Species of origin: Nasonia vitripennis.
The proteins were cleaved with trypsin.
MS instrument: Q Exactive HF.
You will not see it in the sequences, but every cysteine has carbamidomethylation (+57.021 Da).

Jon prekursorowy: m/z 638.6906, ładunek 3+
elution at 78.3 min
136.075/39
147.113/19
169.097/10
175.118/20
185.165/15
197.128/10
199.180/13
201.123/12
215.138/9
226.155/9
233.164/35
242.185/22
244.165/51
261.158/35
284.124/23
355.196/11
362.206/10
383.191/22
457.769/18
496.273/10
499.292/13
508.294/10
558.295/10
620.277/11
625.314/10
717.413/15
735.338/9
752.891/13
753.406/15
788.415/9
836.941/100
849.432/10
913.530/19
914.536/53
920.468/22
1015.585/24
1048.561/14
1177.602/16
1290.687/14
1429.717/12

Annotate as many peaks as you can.
836.941: y15(2+)
244.165: y2
284.124: PAD internal
242.185: b2
920.468: y8
383.191: PADV internal
147.113: y1
1177.602: y10
753.406: b14-H2O(2+)
1048.561: y9
1290.687: y11
752.891: y13(2+)
849.432: y7
496.273: PADVL internal
197.128: b4-NH3(2+)
625.314: PADVLE internal
558.295: y15(3+)
226.155: y2-H2O
788.415: y14(2+)

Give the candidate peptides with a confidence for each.
LKPADVLEKAEELSFPK
Confidence: 99%
Alternatives: n/a